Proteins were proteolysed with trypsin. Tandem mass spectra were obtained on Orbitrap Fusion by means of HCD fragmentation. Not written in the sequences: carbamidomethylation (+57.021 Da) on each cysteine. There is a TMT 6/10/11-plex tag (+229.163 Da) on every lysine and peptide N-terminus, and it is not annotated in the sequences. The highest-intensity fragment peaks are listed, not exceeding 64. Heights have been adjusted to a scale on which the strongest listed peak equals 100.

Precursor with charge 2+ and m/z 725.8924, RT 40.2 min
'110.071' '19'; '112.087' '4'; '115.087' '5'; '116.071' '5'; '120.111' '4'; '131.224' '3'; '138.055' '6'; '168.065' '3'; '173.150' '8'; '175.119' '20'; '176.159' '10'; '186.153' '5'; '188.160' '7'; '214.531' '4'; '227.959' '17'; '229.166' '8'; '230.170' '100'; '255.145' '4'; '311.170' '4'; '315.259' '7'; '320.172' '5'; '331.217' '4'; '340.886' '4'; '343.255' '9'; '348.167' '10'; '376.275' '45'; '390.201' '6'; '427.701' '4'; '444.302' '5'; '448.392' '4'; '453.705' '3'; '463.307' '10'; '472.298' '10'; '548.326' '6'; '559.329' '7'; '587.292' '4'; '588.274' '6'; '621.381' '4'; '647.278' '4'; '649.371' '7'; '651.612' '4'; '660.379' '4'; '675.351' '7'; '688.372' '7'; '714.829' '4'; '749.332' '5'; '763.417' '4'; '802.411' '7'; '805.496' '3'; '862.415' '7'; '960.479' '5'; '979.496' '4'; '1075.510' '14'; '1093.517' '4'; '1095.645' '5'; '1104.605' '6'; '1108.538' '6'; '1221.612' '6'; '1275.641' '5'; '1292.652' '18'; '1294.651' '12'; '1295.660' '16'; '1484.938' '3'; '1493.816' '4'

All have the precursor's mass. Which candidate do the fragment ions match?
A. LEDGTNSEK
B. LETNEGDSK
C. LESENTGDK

C
Matched fragment ions of the b and y series: 6 for A, 7 for B and 13 for C.

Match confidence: 99%
Annotation: 230.170 tag ion, 376.275 y(1), 1075.510 b(8), 472.298 b(2), 343.255 b(1), 559.329 b(3), 315.259 a(1), 802.411 b(5), 688.372 b(4), 649.371 y(4), 1108.538 y(8), 548.326 y(3), 444.302 a(2), 960.479 b(7), 660.379 a(4), 979.496 y(7), 763.417 y(5)